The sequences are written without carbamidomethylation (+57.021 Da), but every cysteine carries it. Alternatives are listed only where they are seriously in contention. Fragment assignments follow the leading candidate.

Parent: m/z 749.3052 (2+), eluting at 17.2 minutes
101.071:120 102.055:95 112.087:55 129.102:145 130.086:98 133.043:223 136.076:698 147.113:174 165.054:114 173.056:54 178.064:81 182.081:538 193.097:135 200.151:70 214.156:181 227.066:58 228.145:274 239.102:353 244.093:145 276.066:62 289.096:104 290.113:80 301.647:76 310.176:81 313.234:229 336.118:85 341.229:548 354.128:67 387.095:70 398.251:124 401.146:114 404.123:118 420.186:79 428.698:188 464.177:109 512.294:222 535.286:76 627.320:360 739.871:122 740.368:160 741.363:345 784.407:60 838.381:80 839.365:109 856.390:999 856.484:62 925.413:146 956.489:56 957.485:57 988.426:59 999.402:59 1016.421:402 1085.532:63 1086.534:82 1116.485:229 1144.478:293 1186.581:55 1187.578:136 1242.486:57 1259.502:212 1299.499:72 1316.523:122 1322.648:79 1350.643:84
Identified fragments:
182.081 y1
239.102 y2
354.128 y3
228.145 b2
341.229 b3
398.251 b4
512.294 b5
627.320 b6
741.363 b7
856.390 b8
428.698 b8++
1016.421 b9
1144.478 b10
1259.502 b11
1316.523 b12
336.118 y3-H2O
464.177 y4-H2O
838.381 b8-H2O
839.365 b8-NH3
420.186 b8-NH3++
999.402 b9-NH3
1242.486 b11-NH3
1299.499 b12-NH3
200.151 a2
313.234 a3
988.426 a9
1116.485 a10
173.056 DG internal
244.093 QD internal
276.066 DC internal
289.096 CQ internal
404.123 DCQ internal
101.071 imm. Q
112.087 imm. R-NH3
133.043 imm. C(cam)
136.076 imm. Y
Rank 1: RAIGNDNDCQDGY (confidence 99%)
PTMs: only the fixed ones
Chemical formula: C58H88N20O25S
Bond coverage: 11 of 12
Measured neutral mass: 1496.596 Da

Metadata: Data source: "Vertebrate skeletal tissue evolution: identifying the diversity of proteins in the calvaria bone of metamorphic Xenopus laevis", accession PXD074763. The sample was prepared from Xenopus laevis. Recorded for this sample: material: calvaria bone (frontoparietal); time: stage NF60 (metamorphic tadpole). Enzyme used for proteolysis: trypsin. The instrument was Q Exactive HF-X, and the fragmentation method was HCD.